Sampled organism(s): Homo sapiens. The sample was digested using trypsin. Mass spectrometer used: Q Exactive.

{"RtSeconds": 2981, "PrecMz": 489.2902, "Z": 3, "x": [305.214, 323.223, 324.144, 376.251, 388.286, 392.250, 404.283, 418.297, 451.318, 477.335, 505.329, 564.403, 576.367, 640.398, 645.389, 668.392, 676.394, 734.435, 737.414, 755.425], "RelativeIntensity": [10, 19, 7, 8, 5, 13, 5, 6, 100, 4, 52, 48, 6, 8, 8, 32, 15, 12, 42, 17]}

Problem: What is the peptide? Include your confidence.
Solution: [TMTpro]-SLYSM[Oxidation]IK[TMTpro]
Confidence: 0.99

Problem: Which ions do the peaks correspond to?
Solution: y_1+ 451.318, y_2+ 564.403, b_2+ 505.329, b_3+ 668.392, b_4+ 755.425, b_4-H2O+ 737.414, a_2+ 477.335, a_3+ 640.398, whole tag 305.214

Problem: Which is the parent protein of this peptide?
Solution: Annexin A6 (ANXA6, P08133), residues 300 to 306; number of other genes with the same peptide: 1.

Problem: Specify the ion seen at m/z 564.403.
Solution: What appears at m/z 564.403 is y_2+, namely the last 2 residues (IK), charge 1+.

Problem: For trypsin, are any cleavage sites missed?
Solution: The peptide contains none.